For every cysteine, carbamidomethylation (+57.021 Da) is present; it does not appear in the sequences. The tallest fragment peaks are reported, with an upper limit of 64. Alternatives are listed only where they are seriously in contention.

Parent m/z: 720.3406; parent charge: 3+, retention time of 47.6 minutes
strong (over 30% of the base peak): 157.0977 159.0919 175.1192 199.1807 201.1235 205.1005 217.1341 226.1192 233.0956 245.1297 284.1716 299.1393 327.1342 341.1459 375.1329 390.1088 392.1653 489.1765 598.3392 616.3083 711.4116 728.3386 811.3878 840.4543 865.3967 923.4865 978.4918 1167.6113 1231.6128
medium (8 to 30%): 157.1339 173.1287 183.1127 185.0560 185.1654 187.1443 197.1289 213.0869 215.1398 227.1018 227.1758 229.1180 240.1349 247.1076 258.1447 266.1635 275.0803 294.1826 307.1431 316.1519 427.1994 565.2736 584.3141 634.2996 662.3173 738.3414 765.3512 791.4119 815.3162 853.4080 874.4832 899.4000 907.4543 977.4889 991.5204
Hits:
1. YYNCDVLPFM(ox)EIGSVAHK 0.90
PTMs: oxidation on M10
Formula: C97H143N23O29S2
Precursor error: +6.3 ppm
Explained intensity: 35%
Cleavages seen: 7 of 17
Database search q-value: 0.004
Protein match: Protein wntless homolog (Wls, Q6DID7)
Position in protein: 176-193
Organism: Mus musculus
Neutral mass: 2158.000 Da
Order not fixed by the main ion series: N3-V6, P8-M10, G13-A16, H17-K18
Peak labels: 284.1716 [y2] | 598.3392 [y6] | 711.4116 [y7] | 840.4543 [y8] | 1231.6128 [y11] | 616.3083 [y11²⁺] | 327.1342 [b2] | 815.3162 [b6] | 266.1635 [y2-H2O] | 1167.6113 [y11-CH4SO] | 584.3141 [y11-CH4SO²⁺] | 299.1393 [a2] | 240.1349 [int IGS-H2O] | 258.1447 [int IGS] | 375.1329 [int CDV] | 390.1088 [int NCD] | 392.1653 [int PFM(ox)] | 489.1765 [int NCDV]

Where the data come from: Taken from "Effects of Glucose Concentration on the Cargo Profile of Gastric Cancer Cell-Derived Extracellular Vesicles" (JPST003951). organism=Mus musculus. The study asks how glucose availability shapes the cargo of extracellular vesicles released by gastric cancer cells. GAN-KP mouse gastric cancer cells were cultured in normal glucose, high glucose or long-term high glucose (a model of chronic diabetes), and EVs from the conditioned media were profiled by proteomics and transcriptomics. Experimental condition: strain: GAN-KP gastric cancer cells; material: extracellular vesicles from conditioned medium. The digesting enzyme was trypsin. Data acquired on Q Exactive.